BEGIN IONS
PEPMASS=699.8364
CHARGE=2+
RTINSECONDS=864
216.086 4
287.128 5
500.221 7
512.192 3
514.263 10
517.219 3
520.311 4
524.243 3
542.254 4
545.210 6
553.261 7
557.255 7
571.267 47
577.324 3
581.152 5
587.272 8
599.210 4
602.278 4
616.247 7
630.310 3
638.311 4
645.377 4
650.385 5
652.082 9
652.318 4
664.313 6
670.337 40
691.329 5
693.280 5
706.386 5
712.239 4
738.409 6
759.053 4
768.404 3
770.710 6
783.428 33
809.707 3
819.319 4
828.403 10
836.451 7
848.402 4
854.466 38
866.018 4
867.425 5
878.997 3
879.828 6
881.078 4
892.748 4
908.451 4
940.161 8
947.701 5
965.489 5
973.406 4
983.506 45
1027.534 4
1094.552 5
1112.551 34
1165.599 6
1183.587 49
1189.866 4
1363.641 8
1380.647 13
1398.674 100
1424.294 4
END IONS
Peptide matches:
1. SQAEEAIVGHTEK (0.99)
Modifications: none
Formula: C58H95N17O23
Monoisotopic mass: 1397.6787 Da
Precursor error: -14.6 ppm
Matched intensity: 70%
Backbone bonds with an ion: 8 of 12
Organism: Rattus norvegicus
Neutral mass: 1397.658 Da
Residues whose order the peaks leave open: S1-Q2, H10-K13
Peak annotations:
m/z 287.128: b3
m/z 514.263: y4
m/z 517.219: a5
m/z 545.210: b5
m/z 553.261: y5-H2O
m/z 571.267: y5
m/z 599.210: b6-NH3
m/z 616.247: b6
m/z 652.318: y6-H2O
m/z 670.337: y6
m/z 691.329: precursor-NH3 2+
m/z 783.428: y7
m/z 828.403: b8
m/z 836.451: y8-H2O
m/z 854.466: y8
m/z 867.425: b9-H2O
m/z 965.489: y9-H2O
m/z 983.506: y9
m/z 1094.552: y10-H2O
m/z 1112.551: y10
m/z 1165.599: y11-H2O
m/z 1183.587: y11
m/z 1398.674: precursor

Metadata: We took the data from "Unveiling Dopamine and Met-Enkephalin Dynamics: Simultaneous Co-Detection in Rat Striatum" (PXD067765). Source organism: Rattus norvegicus. Sample conditions: material: striatal slice releasate; extract: C18 microbead capture. The peptides were not produced by a protease digestion step. Measurements were performed with timsTOF Pro 2 as the instrument.